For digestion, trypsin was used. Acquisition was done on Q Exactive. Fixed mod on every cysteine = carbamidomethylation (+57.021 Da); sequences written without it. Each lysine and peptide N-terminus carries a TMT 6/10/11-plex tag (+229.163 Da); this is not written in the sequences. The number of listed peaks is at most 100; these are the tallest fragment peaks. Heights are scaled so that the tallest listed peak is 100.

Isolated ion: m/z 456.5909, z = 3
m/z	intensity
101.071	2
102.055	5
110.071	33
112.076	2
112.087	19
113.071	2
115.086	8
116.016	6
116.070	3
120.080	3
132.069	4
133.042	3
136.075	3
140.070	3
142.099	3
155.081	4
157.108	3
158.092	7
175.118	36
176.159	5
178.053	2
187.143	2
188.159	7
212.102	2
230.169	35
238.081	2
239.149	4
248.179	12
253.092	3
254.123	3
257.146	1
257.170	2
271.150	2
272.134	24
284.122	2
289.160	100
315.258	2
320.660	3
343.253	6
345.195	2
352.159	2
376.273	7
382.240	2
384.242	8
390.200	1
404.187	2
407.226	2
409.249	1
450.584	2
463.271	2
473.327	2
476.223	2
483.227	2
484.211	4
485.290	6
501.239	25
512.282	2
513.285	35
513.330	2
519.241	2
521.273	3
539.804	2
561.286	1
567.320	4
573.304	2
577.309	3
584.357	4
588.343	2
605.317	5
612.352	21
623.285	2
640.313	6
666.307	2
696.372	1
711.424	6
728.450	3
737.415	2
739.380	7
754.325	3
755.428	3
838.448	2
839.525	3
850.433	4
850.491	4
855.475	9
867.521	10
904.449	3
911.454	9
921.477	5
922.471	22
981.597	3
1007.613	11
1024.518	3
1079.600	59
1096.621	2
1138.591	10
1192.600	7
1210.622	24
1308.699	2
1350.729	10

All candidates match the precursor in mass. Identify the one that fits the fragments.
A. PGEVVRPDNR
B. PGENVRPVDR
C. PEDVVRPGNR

A fits best.

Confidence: high
Fragment matches: 102.06 (imm(E)); 112.09 (imm(R-NH3)); 157.11 (y1-H2O); 158.09 (y1-NH3); 175.12 (y1); 230.17 (tag ion); 271.15 (y2-H2O); 272.13 (y2-NH3); 289.16 (y2); 320.66 (y5-NH3++); 384.24 (b2); 404.19 (y3); 450.58 (precursor-H2O+++); 483.23 (y4-H2O); 484.21 (y4-NH3); 485.29 (a3); 501.24 (y4); 513.29 (b3); 521.27 (y9++); 584.36 (a4); 612.35 (b4); 640.31 (y5-NH3); 711.42 (b5); 739.38 (y6-NH3); 838.45 (y7-NH3); 839.53 (a6); 850.49 (b6-NH3); 855.48 (y7); 867.52 (b6); 1024.52 (y9-NH3); 1079.60 (b8)